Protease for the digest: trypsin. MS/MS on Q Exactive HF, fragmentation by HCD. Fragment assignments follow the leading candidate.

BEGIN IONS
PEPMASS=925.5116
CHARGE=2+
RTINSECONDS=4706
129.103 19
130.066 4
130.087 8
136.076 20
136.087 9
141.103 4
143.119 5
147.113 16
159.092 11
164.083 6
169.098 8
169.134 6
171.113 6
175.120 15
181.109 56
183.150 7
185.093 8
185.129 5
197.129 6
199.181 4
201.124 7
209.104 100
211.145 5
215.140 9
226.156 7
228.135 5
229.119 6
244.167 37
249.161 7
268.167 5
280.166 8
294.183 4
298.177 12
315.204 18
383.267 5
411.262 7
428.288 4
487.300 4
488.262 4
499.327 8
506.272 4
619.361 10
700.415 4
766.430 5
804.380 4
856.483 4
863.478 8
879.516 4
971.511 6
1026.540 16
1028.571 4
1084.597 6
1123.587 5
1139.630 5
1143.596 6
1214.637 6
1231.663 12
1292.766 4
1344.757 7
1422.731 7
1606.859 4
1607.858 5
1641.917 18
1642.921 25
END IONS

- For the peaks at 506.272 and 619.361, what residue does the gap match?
  The separation is 113.089, consistent with leucine or isoleucine (L/I) at residue mass 113.084.

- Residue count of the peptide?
  Length: 17 residues.

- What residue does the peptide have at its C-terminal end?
  Lysine (K)

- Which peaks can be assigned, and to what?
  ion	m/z
y1 +K	147.113
y2 +P	244.167
y3 +A	315.204
y4 +I	428.288
y5 +A	499.327
y8 +EID	856.483
y9 +D	971.511
y10 +L	1084.597
y11 +F	1231.663
y12 +I	1344.757
y15 +PSI	1641.917
b2 +HA	209.104
b5 +PSI	506.272
b6 +I	619.361
b7 +F	766.430
b8 +L	879.516
b10 +DE	1123.587
b13 +IDA	1422.731
b15 +IA	1606.859
y1-H2O	129.103
y1-NH3	130.087
y2-H2O	226.156
y3-NH3	298.177
y4-NH3	411.262
y11-NH3	1214.637
b5-H2O	488.262
a2	181.109
int. AP-CO	141.103
int. AP	169.098
int. PS	185.093
int. AI	185.129
int. SI	201.124
int. LD	229.119
b15+i	1607.858
y15+i	1642.921

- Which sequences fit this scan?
  HAPSIIFLDEIDAIAPK - firm, 99%

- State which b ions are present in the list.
  b2, b5, b6, b7, b8, b10, b13 and b15.

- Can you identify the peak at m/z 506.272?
  The peak at m/z 506.272 is assigned to b5, which represents the first 5 residues (HAPSI), charge 1+.